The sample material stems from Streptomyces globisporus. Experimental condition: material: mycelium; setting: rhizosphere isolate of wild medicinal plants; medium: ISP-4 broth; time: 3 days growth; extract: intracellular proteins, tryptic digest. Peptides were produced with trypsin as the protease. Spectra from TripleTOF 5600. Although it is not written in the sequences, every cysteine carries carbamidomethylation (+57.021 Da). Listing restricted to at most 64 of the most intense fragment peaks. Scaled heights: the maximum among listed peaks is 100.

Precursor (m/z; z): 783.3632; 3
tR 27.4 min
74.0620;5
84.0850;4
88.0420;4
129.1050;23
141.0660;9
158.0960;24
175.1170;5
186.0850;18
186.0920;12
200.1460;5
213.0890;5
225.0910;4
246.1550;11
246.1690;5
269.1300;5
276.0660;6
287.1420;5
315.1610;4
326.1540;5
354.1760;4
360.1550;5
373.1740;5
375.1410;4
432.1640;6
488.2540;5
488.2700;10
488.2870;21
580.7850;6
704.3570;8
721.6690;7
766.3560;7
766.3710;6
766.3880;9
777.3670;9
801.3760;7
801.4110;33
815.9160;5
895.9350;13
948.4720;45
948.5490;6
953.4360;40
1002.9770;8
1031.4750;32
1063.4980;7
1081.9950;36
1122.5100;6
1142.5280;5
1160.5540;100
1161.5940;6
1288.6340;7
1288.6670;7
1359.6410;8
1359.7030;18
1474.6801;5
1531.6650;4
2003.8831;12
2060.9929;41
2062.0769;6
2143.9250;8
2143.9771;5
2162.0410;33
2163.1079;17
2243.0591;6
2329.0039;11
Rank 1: NATGVDCVGDAKPDFPTDLEAR
Reliability: very high
Other possibilities: nothing close
PTMs: only the fixed ones
Explained intensity: 58%
Cleavages seen: 17 of 21
Measured neutral mass: 2347.068 Da
Order not shown by the fragments: N1-A2, G9-D10, T17-D18, L19-E20
Interpreted peaks:
74.0620;5 [?]
84.0850;4 [?]
88.0420;4 [?]
129.1050;23 [?]
141.0660;9 [?]
158.0960;24 [?]
175.1170;5 [y(1)]
186.0850;18 [b(2)]
186.0920;12 [?]
200.1460;5 [?]
213.0890;5 [internal PD]
225.0910;4 [?]
246.1550;11 [y(2)]
246.1690;5 [?]
269.1300;5 [?]
276.0660;6 [internal DC]
287.1420;5 [?]
315.1610;4 [?]
326.1540;5 [?]
354.1760;4 [?]
360.1550;5 [internal PDF]
373.1740;5 [internal TGVD]
375.1410;4 [?]
432.1640;6 [?]
488.2540;5 [internal KPDF]
488.2700;10 [?]
488.2870;21 [y(4)]
580.7850;6 [y(10)++]
704.3570;8 [y(6)]
721.6690;7 [y(20)+++]
766.3560;7 [?]
766.3710;6 [y(14)++]
766.3880;9 [?]
777.3670;9 [parent-H2O+++]
801.3760;7 [?]
801.4110;33 [y(7)]
815.9160;5 [y(15)++]
895.9350;13 [y(16)++]
948.4720;45 [y(8)]
948.5490;6 [?]
953.4360;40 [y(17)++]
1002.9770;8 [y(18)++]
1031.4750;32 [y(19)++]
1063.4980;7 [y(9)]
1081.9950;36 [y(20)++]
1122.5100;6 [?]
1142.5280;5 [y(10)-H2O]
1160.5540;100 [y(10)]
1161.5940;6 [?]
1288.6340;7 [?]
1288.6670;7 [y(11)]
1359.6410;8 [?]
1359.7030;18 [y(12)]
1474.6801;5 [?]
1531.6650;4 [?]
2003.8831;12 [?]
2060.9929;41 [?]
2062.0769;6 [?]
2143.9250;8 [?]
2143.9771;5 [?]
2162.0410;33 [?]
2163.1079;17 [?]
2243.0591;6 [?]
2329.0039;11 [?]